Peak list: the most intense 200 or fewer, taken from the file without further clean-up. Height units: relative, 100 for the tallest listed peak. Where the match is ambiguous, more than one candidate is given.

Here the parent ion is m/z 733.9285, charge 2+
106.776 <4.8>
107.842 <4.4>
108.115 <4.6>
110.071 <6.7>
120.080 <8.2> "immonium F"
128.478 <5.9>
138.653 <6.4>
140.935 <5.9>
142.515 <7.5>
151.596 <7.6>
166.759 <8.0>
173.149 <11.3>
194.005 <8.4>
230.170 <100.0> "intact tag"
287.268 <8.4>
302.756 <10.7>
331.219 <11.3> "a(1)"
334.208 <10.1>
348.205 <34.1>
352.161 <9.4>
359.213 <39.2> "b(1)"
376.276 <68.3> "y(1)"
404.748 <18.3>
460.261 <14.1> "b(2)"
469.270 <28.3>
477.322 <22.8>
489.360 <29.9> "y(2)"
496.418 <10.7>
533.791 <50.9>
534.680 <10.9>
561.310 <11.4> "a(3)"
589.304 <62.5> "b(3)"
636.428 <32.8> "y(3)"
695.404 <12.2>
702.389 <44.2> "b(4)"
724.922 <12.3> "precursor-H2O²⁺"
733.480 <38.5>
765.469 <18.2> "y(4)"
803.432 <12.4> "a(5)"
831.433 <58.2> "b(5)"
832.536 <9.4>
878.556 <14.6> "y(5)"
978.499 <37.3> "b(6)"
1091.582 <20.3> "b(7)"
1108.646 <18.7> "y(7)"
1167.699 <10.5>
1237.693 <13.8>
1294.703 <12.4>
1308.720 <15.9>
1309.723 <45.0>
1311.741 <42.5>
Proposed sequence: (tmt)-ETELEFLK(tmt)
Probability: 99%
PTMs: a TMT 6/10/11-plex tag on the N-terminus and a TMT 6/10/11-plex tag on K8
Calculated mass: 1465.8434 Da
Mass error: -0.6 ppm
Explained intensity: 55%
Bonds covered: 7 of 7
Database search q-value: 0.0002
Protein match: Tyrosine-protein phosphatase non-receptor type 13 (PTPN13, A0A8C0MGR5)
Position in protein: 775-782
Measured neutral mass: 1465.842 Da
Order not fixed by the main ion series: none

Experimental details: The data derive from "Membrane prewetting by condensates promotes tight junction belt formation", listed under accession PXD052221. The sample under study is from Canis lupus familiaris. Sample conditions: strain: MDCK-II. The protein sample was treated with trypsin for digestion. Instrument | Orbitrap Fusion Lumos.